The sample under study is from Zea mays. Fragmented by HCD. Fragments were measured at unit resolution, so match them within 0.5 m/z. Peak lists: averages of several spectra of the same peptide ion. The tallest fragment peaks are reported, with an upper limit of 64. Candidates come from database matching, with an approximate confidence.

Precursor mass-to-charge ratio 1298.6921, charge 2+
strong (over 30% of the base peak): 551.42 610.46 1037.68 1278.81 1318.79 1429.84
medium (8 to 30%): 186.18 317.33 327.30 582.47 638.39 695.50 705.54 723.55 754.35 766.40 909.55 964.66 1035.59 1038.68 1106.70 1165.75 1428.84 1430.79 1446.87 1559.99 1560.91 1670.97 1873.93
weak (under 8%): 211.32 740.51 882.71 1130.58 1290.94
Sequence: IPSVGLGVWQIQPDAANDAIYAAVK
ID confidence: probable
Modifications: none | Explained intensity: 79% | Cleavages seen: 11 of 24 | Residues the ladder does not order: I1-P2, S3-V8, P13-D14, N17-I20, Y21-A22, A23-K25
Interpreted peaks: y(13) (1318.79); y(14)-17 (1429.84); b(12) (1278.81); y(5) (551.42); b(10) (1037.68); b(8) (723.55); y(15) (1559.99); a(8) (695.50); y(11) (1106.70); y(14) (1446.87); y(14)-17 iso1 (1430.79); y(17) (1873.93); y(15) iso1 (1560.91); b(10) iso1 (1038.68); b(9) (909.55); y(9) (964.66); y(10) (1035.59); y(14)-18 (1428.84); y(3) (317.33); b(8)-18 (705.54); y(16)-17 (1670.97); b(2) (211.32)